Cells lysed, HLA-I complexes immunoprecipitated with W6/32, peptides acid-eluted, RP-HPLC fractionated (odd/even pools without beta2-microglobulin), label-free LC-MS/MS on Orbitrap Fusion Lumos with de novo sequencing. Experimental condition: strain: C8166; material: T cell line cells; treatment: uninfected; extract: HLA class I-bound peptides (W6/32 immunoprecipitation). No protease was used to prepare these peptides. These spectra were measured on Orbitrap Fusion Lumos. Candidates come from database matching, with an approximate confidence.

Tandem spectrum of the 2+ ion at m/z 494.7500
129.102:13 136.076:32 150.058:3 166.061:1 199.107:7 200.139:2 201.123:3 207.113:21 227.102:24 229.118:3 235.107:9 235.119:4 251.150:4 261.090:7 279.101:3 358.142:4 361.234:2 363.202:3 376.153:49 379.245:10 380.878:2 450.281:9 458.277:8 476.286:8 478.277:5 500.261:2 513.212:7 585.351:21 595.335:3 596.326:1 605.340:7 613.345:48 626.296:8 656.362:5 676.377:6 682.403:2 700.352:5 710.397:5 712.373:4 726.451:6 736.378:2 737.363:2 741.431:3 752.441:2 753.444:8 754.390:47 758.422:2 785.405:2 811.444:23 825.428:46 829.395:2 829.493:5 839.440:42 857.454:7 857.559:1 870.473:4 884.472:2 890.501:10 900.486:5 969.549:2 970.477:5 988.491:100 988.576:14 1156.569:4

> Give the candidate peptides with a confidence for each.
YAKLHPEM, very strong, 99%

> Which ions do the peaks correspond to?
imm(Y) (136.08), y1 (150.06), int PE-CO (199.11), int AK (200.14), a2 (207.11), int PE (227.10), b2 (235.11), int HP (235.12), int LH (251.15), y2-H2O (261.09), y2 (279.10), y3-H2O (358.14), b3 (363.20), y3 (376.15), int KLH (379.25), int AKLH (450.28), b4-H2O (458.28), b4 (476.29), y4 (513.21), a5 (585.35), b5-H2O (595.34), b5 (613.35), y5 (626.30), a6 (682.40), b6 (710.40), y6-H2O (736.38), y6-NH3 (737.36), y6 (754.39), a7 (811.44), y7 (825.43), b7 (839.44), parent (988.49)

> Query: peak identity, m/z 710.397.
m/z 710.397 is due to b6, that is, the first 6 residues (YAKLHP), charge 1+.

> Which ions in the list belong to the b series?
b2, b3, b4, b5, b6 and b7.

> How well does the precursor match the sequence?
The m/z calculates to 494.7497, so the error is +0.7 ppm.

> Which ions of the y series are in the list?
y1, y2, y3, y4, y5, y6 and y7.